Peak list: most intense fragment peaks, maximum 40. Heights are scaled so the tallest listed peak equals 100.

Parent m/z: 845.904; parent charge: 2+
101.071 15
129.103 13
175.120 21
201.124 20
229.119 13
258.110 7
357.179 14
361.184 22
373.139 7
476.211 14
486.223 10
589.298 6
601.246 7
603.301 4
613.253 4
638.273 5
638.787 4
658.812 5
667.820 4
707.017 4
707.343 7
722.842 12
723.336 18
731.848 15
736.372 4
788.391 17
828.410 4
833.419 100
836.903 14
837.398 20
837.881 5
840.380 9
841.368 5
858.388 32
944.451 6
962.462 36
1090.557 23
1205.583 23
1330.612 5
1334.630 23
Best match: DLQEDKEPFIDADR
Chance of being right: 0.99
Modifications: none
Elemental formula: C72H111N19O28
Matched intensity: 92%
Bonds covered: 12 of 13
From protein: Argininosuccinate lyase (argH, Q72D36)
Location: 322-335
Organism: Nitratidesulfovibrio vulgaris
Fragment matches: {"y7": 833.419, "y8": 962.462, "b7": 858.388, "y10": 1205.583, "y9": 1090.557, "y11": 1334.630, "y3": 361.184, "y1": 175.120, "a2": 201.124, "precursor-NH3 2+": 837.398, "y12-NH3 2+": 723.336, "y13 2+": 788.391, "y12 2+": 731.848, "Q immonium": 101.071, "y4": 476.211, "b3": 357.179, "precursor-H2O 2+": 836.903, "b2": 229.119, "y12-H2O 2+": 722.842, "b4": 486.223, "b7-H2O": 840.380, "internal-QED": 373.139, "internal-QE": 258.110, "b5": 601.246, "y5": 589.298, "y8-H2O": 944.451, "b7-NH3": 841.368, "b11": 1330.612, "y11-H2O 2+": 658.812, "y11 2+": 667.820, "y6": 736.372, "y10 2+": 603.301}

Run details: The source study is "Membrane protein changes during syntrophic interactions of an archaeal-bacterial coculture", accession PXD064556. The study's record names Nitratidesulfovibrio vulgaris str. Hildenborough and Methanococcus maripaludis S2. The sample: material: whole cells; medium: CCMA medium, anaerobic, 37 °C; time: stationary phase. Cleavage enzyme: trypsin. Tandem mass spectra were obtained on Orbitrap Exploris 480 by means of HCD fragmentation.